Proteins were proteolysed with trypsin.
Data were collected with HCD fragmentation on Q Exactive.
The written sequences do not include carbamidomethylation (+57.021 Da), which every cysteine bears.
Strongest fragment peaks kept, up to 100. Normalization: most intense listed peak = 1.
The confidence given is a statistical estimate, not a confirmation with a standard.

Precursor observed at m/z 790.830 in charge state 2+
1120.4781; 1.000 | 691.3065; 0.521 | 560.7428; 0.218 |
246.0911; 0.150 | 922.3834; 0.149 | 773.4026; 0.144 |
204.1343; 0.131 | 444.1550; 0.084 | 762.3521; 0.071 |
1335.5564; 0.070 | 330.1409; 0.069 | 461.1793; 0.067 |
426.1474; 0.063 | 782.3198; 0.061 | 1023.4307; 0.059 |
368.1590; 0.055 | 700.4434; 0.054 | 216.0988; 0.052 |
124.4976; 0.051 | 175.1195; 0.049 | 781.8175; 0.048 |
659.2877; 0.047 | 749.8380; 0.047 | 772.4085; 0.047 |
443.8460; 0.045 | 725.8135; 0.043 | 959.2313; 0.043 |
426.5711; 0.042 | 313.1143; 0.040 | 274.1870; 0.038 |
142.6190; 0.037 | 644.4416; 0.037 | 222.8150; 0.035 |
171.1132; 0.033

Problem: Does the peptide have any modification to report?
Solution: None to report.

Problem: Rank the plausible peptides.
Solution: MNGGTPTCAPCTEGK (0.99)

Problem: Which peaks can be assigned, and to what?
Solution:
204.1343 y2
216.0988 int. GGT
246.0911 b2
330.1409 int. NGGT
444.1550 b5-NH3
461.1793 b5
560.7428 y10++
659.2877 b7
691.3065 y6
762.3521 y7
781.8175 prec-H2O++
782.3198 prec-NH3++
922.3834 y8
1023.4307 y9
1120.4781 y10
1335.5564 y13